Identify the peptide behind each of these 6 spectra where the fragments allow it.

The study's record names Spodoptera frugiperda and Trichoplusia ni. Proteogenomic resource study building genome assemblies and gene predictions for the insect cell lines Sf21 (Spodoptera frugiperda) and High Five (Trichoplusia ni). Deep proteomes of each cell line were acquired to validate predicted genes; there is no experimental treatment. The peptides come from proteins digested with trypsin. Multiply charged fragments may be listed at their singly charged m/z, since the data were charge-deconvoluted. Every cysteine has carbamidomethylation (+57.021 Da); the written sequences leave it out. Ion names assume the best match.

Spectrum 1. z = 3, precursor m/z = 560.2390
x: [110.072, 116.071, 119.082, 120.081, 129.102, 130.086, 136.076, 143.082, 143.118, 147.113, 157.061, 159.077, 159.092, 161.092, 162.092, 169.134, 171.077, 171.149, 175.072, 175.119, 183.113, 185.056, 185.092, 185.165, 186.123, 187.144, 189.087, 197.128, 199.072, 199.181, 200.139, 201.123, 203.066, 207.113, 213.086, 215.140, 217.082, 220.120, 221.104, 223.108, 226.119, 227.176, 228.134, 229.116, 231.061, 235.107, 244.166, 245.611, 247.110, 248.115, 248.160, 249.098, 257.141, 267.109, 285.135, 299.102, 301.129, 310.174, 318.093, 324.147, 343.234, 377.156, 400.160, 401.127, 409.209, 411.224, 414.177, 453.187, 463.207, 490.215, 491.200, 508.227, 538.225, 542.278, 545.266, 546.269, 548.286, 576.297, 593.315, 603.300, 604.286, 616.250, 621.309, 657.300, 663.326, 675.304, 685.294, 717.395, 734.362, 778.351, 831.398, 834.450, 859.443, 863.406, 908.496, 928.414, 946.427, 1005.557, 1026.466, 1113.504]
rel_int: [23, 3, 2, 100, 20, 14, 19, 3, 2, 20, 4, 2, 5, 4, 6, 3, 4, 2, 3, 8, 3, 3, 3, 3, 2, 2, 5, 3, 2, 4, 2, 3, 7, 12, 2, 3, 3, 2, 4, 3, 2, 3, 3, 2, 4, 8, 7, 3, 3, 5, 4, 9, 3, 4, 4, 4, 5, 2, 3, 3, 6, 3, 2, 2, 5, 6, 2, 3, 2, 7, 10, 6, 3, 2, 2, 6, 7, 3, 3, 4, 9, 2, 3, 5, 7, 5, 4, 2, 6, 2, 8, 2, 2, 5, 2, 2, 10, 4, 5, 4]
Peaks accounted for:
| m/z | ion |
|---|---|
| 120.081 | immonium F |
| 110.072 | immonium H |
| 147.113 | y1 |
| 129.102 | y1-H2O |
| 136.076 | immonium Y |
| 130.086 | y1-NH3 |
| 207.113 | a2 |
| 235.107 | b2 |
| 203.066 | internal-SD |
| 548.286 | y4 |
| 411.224 | y3 |
| 734.362 | y5 |
| 159.092 | immonium W |
| 863.406 | y6 |
| 189.087 | internal-TS |
| 1026.466 | y7 |
| 301.129 | internal-HY |
| 248.160 | y2 |
| 1113.504 | y8 |
| 231.061 | internal-DD |
| 171.077 | internal-TS-H2O |
| 161.092 | internal-TS-CO |
| 324.147 | internal-WH |
| 453.187 | internal-EWH |
| 318.093 | internal-SDD |
| 175.072 | internal-SD-CO |
| 217.082 | internal-DT |
| 185.056 | internal-SD-H2O |
| 116.071 | y2-NH3^2 |
| 199.072 | internal-DT-H2O |
| 616.250 | internal-YEWH |
Sequence: FSDDTSYEWHYTK [confident]
Calculated mass: 1677.6947 Da
Order not shown by the fragments: F1-S2, D3-T5

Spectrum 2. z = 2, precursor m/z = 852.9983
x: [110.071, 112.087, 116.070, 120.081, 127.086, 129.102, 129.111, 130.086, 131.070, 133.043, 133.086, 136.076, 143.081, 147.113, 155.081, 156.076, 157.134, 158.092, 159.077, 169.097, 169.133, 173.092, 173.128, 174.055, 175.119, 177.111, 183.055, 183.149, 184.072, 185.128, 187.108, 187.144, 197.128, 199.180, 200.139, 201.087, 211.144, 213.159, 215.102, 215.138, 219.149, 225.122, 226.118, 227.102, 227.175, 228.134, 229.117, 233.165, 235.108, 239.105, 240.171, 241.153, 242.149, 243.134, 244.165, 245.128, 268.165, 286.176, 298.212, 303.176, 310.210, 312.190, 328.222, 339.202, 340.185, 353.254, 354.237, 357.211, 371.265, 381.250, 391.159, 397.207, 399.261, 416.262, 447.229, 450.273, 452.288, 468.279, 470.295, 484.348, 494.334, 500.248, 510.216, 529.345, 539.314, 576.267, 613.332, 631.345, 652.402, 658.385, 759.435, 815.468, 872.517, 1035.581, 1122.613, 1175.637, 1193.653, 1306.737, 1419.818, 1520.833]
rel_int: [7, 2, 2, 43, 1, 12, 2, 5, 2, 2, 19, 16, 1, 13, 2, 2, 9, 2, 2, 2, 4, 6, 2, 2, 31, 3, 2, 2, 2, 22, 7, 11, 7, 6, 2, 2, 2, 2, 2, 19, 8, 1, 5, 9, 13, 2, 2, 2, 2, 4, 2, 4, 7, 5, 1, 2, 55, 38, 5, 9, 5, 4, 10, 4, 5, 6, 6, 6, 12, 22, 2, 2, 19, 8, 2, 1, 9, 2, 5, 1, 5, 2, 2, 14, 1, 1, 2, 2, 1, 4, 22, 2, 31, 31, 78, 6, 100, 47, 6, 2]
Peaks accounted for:
| m/z | ion |
|---|---|
| 1193.653 | y10 |
| 1122.613 | y9 |
| 268.165 | b3-H2O |
| 1306.737 | y11 |
| 286.176 | b3 |
| 1035.581 | y8 |
| 175.119 | y1 |
| 872.517 | y7 |
| 381.250 | b4-H2O |
| 759.435 | y6 |
| 185.128 | b2 |
| 215.138 | internal-TL |
| 399.261 | b4 |
| 136.076 | immonium Y |
| 529.345 | y4 |
| 227.175 | internal-LL |
| 371.265 | a4 |
| 187.144 | internal-TL-CO |
| 328.222 | internal-TLL |
| 157.134 | a2 |
| 303.176 | y2 |
| 416.262 | y3 |
| 242.149 | internal-LQ |
| 197.128 | internal-TL-H2O |
| 199.180 | internal-LL-CO |
| 1419.818 | y12 |
| 1175.637 | y10-H2O |
| 173.092 | internal-AT |
| 310.210 | internal-TLL-H2O |
| 243.134 | internal-EL |
| 298.212 | internal-LLA |
| 494.334 | b5-H2O |
| 658.385 | y5 |
| 815.468 | b8-H2O |
| 155.081 | internal-AT-H2O |
| 158.092 | y1-NH3 |
| 159.077 | internal-AS |
| 112.087 | immonium R-NH3 |
| 652.402 | b7-H2O |
| 225.122 | internal-EL-H2O |
Sequence: IATLLASYITELLQR [confident]
Calculated mass: 1703.9822 Da
Order not shown by the fragments: I1-A2

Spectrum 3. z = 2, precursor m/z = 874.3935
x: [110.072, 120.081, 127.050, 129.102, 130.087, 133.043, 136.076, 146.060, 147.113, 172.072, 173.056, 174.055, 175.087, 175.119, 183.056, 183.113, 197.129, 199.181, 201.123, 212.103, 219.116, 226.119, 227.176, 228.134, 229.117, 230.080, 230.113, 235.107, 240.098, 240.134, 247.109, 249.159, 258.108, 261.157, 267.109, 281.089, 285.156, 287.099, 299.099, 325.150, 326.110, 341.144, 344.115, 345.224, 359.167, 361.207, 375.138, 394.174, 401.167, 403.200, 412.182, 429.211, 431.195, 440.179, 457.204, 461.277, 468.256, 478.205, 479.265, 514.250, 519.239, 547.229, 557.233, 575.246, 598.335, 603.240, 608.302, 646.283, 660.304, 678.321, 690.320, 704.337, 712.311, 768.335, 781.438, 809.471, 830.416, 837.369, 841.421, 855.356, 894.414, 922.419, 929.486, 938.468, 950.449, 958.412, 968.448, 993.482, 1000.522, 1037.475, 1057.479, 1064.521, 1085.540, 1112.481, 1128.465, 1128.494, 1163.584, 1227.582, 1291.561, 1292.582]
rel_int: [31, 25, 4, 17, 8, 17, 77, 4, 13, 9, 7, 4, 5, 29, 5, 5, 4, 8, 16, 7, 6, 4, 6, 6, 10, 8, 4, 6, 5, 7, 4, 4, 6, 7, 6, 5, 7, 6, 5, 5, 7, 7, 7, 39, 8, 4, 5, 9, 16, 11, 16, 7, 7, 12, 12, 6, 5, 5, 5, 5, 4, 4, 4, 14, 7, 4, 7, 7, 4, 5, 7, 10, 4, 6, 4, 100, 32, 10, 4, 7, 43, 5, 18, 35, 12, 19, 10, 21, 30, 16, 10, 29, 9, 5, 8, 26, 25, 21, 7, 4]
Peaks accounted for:
| m/z | ion |
|---|---|
| 136.076 | immonium Y |
| 894.414 | y8-CH4SO |
| 345.224 | y3 |
| 175.119 | y1 |
| 1064.521 | y10-CH4SO |
| 120.081 | immonium F |
| 993.482 | y9-CH4SO |
| 1227.582 | y11-CH4SO |
| 958.412 | y8 |
| 457.204 | b5 |
| 440.179 | b5-NH3 |
| 1057.479 | y9 |
| 837.369 | y15-NH3^2 |
| 230.080 | b3 |
| 344.115 | b4 |
| 285.156 | internal-GNL |
| 690.320 | y6-CH4SO |
| 429.211 | a5 |
| 173.056 | b2 |
| 326.110 | b4-H2O |
| 228.134 | internal-AVG |
| 287.099 | internal-DGN |
| 603.240 | b6-NH3 |
Sequence: GDGNLYAVGFM[Oxidation]M[Oxidation]DGIR [confident]
Calculated mass: 1746.7705 Da
Order not shown by the fragments: G1-D2, Y6-A7, G9-D13, G14-I15

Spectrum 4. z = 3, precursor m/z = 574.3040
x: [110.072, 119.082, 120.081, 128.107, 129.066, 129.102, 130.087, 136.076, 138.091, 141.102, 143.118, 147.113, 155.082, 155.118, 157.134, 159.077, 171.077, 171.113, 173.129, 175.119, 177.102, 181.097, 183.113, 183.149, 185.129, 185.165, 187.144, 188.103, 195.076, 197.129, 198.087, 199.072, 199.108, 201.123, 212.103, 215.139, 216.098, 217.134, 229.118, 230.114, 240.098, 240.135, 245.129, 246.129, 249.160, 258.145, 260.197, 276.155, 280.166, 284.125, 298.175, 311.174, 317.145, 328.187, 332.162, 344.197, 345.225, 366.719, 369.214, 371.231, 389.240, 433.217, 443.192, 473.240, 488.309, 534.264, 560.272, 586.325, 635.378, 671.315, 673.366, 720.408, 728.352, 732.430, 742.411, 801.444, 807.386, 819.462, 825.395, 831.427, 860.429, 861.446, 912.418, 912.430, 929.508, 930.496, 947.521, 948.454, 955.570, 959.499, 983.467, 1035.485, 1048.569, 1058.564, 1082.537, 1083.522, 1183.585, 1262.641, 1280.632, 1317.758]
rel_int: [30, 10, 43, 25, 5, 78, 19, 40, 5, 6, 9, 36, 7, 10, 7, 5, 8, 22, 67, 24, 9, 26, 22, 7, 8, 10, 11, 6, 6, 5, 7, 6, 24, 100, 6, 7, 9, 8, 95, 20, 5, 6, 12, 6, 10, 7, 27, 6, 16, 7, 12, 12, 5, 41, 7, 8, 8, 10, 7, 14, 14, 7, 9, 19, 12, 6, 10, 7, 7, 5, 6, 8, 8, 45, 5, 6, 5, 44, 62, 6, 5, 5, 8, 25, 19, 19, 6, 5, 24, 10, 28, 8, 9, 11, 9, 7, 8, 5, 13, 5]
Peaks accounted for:
| m/z | ion |
|---|---|
| 201.123 | a2 |
| 229.118 | b2 |
| 825.395 | y8 |
| 328.187 | b3 |
| 110.072 | immonium H |
| 983.467 | y10 |
| 912.430 | y9 |
| 175.119 | y1 |
| 280.166 | internal-PTV-H2O |
| 1280.632 | y13 |
| 298.175 | internal-PTV |
| 1082.537 | y11 |
| 728.352 | y7 |
| 1183.585 | y12 |
| 258.145 | internal-VAS |
| 433.217 | y4 |
| 369.214 | internal-PTVA |
| 534.264 | y5 |
| 240.135 | internal-VAS-H2O |
| 673.366 | b14^2 |
| 807.386 | y8-H2O |
Sequence: DLVIPTVASPGHTGSNR [confident]
Calculated mass: 1719.8904 Da
Order not shown by the fragments: D1-L2, G11-H12, S15-N16

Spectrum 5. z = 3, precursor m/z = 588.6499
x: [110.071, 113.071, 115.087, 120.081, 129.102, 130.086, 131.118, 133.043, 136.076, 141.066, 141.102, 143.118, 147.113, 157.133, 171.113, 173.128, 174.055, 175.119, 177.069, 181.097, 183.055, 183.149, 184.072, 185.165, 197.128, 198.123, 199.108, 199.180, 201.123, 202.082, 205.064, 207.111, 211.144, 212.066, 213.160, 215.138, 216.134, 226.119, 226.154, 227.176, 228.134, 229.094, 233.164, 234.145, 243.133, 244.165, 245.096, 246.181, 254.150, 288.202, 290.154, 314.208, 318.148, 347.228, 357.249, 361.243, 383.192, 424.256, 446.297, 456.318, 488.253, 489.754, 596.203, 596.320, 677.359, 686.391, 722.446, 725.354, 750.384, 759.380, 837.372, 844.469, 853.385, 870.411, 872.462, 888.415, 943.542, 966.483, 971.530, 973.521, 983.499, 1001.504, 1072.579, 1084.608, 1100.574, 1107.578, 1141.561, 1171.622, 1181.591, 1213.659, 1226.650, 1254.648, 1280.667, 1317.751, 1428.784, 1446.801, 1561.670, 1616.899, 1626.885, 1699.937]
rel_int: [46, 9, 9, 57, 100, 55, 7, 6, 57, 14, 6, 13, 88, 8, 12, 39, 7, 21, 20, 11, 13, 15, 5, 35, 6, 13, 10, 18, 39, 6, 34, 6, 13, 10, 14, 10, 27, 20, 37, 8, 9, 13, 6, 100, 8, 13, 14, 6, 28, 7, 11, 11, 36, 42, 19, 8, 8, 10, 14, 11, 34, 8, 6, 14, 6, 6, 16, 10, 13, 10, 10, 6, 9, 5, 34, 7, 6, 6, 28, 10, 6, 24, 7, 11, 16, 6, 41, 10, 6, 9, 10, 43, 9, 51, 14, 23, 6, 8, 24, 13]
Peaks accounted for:
| m/z | ion |
|---|---|
| 234.145 | y2 |
| 129.102 | y1-H2O |
| 147.113 | y1 |
| 136.076 | immonium Y |
| 130.086 | y1-NH3 |
| 1317.751 | y11 |
| 1254.648 | b11-CH4SO |
| 347.228 | y3 |
| 1141.561 | b10-CH4SO |
| 318.148 | b3 |
| 205.064 | b2 |
| 254.150 | b3-CH4SO |
| 216.134 | y2-H2O |
| 1446.801 | y12 |
| 177.069 | a2 |
| 722.446 | y6 |
| 446.297 | y4 |
| 1428.784 | y12-H2O |
| 141.066 | b2-CH4SO |
| 750.384 | b7-CH4SO |
| 290.154 | a3 |
| 215.138 | y4-NH3^2 |
| 759.380 | internal-PNRLDY |
| 1616.899 | y14 |
| 383.192 | b4-CH4SO |
Sequence: M[Oxidation]GIEPNRLDYLVLSK [tentative] / M[Oxidation]GLEPNRLDYLVLSK [tentative]
Leucine and isoleucine cannot be told apart here.

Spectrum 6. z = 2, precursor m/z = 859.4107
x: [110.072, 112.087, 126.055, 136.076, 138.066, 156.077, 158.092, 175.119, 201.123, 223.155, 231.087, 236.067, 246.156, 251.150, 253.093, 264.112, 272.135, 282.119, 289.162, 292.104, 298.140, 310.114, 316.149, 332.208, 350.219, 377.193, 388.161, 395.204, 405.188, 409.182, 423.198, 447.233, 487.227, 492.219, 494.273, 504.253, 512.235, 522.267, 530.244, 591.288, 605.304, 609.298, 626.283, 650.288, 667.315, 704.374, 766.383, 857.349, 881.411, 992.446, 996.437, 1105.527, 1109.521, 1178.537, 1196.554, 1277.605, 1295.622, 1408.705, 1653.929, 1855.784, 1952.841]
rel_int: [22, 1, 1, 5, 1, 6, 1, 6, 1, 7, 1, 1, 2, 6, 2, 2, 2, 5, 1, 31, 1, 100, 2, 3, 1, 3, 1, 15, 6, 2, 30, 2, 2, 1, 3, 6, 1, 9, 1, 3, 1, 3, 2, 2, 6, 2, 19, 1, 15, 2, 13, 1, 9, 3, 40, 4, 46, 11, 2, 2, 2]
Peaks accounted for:
| m/z | ion |
|---|---|
| 310.114 | b3 |
| 1295.622 | y12 |
| 1196.554 | y11 |
| 292.104 | b3-H2O |
| 423.198 | b4 |
| 110.072 | immonium H |
| 766.383 | y7 |
| 881.411 | y8 |
| 395.204 | a4 |
| 996.437 | y9 |
| 1408.705 | y13 |
| 1109.521 | y10 |
| 522.267 | b5 |
| 223.155 | internal-HI-CO |
| 251.150 | internal-HI |
| 175.119 | y1 |
| 504.253 | y5 |
| 405.188 | b4-H2O |
| 667.315 | y6 |
| 282.119 | a3 |
| 136.076 | immonium Y |
| 1277.605 | y12-H2O |
| 591.288 | b6-H2O |
| 494.273 | a5 |
| 1178.537 | y11-H2O |
| 609.298 | b6 |
| 487.227 | y5-NH3 |
| 316.149 | internal-SID |
| 650.288 | y6-NH3 |
| 253.093 | internal-DH |
| 272.135 | y2-NH3 |
| 447.233 | y4 |
| 704.374 | b7-H2O |
| 350.219 | internal-HIV |
| 289.162 | y2 |
| 112.087 | immonium R-NH3 |
| 298.140 | internal-SID-H2O |
| 158.092 | y1-NH3 |
| 201.123 | internal-SI |
Sequence: GDHIVSIDDVYGGTNR [confident]
Calculated mass: 1716.8067 Da
Order not shown by the fragments: G1-H3, G13-T14